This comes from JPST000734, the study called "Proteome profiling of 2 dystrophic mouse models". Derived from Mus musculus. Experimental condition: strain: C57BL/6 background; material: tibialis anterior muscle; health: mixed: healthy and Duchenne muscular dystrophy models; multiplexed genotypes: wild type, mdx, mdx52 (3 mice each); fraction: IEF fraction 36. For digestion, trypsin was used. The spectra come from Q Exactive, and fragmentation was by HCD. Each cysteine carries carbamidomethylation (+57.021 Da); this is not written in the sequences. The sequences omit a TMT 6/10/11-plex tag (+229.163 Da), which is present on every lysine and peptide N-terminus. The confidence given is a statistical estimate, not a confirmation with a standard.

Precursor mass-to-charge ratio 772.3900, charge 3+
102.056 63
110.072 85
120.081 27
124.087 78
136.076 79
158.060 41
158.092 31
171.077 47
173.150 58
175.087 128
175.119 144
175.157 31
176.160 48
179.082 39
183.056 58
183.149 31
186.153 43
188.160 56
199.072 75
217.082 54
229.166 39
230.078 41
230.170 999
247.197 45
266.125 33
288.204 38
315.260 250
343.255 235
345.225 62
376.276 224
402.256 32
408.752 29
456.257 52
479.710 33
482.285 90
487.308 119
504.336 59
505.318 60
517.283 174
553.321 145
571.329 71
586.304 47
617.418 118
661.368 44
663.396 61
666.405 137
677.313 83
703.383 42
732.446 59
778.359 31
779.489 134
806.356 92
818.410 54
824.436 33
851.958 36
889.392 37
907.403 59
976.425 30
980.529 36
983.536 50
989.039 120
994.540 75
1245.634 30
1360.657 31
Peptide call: TADCETSEADNILLAGHLR, 99%
Modified residues: only the fixed ones | Mass error: +2.4 ppm | Intensity explained: 45% | Protein's organism: Mus musculus | Precursor neutral mass: 2314.148 Da
Annotated peaks:
- 175.119: y1
- 288.204: y2
- 482.285: y4
- 553.321: y5
- 666.405: y6
- 779.489: y7
- 661.368: y12^2
- 402.256: b2
- 517.283: b3
- 677.313: b4
- 806.356: b5
- 907.403: b6
- 158.092: y1-NH3
- 889.392: b6-H2O
- 976.425: b7-H2O
- 778.359: a5
- 266.125: internal AGH
- 102.056: Imm-E
- 110.072: Imm-H
- 230.170: tag ion